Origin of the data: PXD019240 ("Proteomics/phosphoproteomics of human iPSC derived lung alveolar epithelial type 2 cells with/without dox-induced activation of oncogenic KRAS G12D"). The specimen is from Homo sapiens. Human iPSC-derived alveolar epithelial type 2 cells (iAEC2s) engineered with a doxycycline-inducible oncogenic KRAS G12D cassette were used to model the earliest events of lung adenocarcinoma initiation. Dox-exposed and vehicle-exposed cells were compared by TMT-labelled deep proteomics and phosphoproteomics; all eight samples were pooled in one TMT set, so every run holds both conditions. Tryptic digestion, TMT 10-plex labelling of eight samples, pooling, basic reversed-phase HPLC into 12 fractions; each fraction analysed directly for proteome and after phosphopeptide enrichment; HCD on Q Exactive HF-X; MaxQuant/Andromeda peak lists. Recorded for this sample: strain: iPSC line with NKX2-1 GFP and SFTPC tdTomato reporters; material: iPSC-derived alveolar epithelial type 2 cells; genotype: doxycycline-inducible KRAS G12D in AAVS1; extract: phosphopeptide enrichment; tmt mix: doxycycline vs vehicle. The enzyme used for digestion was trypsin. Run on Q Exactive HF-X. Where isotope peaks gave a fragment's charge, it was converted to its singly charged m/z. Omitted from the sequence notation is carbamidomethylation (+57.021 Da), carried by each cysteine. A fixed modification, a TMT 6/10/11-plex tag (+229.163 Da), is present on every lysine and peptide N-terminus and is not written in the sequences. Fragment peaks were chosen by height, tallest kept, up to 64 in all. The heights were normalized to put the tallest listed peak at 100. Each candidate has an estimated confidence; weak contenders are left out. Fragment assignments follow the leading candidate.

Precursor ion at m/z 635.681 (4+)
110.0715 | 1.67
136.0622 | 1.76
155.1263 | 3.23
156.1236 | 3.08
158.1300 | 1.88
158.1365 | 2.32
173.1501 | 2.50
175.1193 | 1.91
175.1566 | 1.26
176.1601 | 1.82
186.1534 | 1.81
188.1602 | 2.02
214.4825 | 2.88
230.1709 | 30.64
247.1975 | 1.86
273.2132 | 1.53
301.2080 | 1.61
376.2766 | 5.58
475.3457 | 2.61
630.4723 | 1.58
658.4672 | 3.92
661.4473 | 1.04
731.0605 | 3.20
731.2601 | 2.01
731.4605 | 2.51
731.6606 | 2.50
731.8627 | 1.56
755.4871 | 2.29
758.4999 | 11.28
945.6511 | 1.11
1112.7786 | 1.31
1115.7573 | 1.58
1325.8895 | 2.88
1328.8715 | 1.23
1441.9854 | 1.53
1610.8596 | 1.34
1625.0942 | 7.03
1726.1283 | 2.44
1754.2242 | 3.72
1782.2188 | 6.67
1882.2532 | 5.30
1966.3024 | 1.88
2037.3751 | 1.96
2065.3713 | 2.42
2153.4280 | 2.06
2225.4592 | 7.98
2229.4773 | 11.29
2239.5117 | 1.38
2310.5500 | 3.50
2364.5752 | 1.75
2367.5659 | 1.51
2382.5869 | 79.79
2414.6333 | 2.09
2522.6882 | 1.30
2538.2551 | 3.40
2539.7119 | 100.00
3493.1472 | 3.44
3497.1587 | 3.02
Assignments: 230.1709 is intact tag, 273.2132 is a1+, 301.2080 is b1+, 376.2766 is y1+, 475.3457 is y2+, 630.4723 is a2+, 658.4672 is b2+, 661.4473 is y4+, 758.4999 is y5+, 1112.7786 is b4+, 1115.7573 is y6+, 1325.8895 is b6+, 1328.8715 is y8+, 1754.2242 is a8+, 1782.2188 is b8+, 1882.2532 is y11+, 1966.3024 is b10+, 2037.3751 is a11+, 2065.3713 is b11+, 2239.5117 is y12+, 2539.7119 is p+
Peptide matches:
#1 AKPKVNVKPSVVK (confidence 0.90)
Mods: only the fixed ones; Calculated mass: 2538.6963 Da; Explained intensity: 52%; Bonds covered: 11 of 12; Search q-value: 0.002; From protein: Zinc finger CCCH domain-containing protein 11A (ZC3H11A, O75152); Taxon: Homo sapiens; Neutral mass: 2538.695 Da; Order not shown by the fragments: P3-K4